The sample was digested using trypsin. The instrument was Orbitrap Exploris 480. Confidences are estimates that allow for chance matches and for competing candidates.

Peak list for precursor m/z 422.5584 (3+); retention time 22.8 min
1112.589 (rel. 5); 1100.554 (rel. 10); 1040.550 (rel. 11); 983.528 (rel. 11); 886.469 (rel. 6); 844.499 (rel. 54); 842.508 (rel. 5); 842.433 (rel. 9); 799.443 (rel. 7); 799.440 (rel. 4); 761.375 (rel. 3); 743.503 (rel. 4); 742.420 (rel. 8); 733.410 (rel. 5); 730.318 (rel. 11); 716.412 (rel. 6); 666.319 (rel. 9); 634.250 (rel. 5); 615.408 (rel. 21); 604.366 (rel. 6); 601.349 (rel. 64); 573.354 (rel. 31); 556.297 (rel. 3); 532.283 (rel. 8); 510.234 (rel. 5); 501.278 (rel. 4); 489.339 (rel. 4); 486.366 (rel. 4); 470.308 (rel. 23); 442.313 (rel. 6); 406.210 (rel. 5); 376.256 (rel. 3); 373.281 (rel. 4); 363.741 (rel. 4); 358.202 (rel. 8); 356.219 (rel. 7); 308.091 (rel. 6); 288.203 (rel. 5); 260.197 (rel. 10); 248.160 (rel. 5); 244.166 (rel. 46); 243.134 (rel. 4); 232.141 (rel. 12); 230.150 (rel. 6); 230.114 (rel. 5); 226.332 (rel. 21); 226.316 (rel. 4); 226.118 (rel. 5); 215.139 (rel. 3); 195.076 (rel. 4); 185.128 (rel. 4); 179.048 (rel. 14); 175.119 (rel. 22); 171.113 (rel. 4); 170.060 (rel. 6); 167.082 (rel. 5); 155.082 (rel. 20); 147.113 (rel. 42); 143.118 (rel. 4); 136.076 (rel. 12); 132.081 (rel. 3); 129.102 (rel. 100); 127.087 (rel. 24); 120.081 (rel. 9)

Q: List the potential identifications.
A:
  GPAGPSGPIGKDGR (99%)

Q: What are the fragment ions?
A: a2 at 127.087 | b2 at 155.082 | y1 at 175.119 | b3 at 226.118 | y2 at 232.141 | y5 at 532.283 | y12^2 at 556.297 | y7 at 742.420 | y8 at 799.443 | y9 at 886.469 | y10 at 983.528 | y11 at 1040.550

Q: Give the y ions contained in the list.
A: y1, y2, y5, y7, y8, y9, y10, y11 and y12.

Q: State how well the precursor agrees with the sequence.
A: theoretical_mz=422.5581; error=+0.8 ppm.

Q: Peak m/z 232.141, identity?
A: Peak m/z 232.141 -> y2: the last 2 residues (GR), charge 1+.